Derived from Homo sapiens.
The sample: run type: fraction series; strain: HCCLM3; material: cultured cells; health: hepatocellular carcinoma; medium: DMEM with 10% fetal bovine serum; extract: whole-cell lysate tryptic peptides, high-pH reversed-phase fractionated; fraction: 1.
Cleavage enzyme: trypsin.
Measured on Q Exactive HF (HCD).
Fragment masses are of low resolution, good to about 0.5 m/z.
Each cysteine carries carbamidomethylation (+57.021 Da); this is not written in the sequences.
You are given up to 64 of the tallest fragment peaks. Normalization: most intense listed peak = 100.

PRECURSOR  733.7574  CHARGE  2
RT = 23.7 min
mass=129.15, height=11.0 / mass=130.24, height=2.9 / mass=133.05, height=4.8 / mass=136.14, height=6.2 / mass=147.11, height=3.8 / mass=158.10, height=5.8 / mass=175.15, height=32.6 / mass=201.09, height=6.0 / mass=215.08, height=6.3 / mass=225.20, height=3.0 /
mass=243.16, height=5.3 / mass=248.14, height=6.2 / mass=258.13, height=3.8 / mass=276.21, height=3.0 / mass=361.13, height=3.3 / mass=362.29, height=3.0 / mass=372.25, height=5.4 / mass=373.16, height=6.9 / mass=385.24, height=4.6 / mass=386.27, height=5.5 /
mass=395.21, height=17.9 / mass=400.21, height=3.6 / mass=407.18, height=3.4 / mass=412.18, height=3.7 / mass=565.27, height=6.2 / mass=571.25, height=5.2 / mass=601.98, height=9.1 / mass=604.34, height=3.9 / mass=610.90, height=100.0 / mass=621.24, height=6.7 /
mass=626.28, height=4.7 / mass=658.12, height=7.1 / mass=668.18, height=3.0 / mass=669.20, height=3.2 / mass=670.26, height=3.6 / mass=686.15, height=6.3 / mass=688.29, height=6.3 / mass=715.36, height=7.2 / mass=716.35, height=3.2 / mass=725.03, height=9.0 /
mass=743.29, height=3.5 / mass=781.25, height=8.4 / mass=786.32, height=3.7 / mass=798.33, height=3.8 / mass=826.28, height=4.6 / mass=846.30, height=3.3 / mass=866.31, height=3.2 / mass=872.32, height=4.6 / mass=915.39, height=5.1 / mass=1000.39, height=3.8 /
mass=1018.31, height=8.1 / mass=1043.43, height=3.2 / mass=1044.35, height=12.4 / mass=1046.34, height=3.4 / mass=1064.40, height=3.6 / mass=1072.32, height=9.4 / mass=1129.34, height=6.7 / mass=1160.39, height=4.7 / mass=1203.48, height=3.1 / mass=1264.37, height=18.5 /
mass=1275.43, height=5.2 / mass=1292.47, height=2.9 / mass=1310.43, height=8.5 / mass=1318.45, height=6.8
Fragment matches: none made
Ranking: unidentified
Measured neutral mass: 1465.500 Da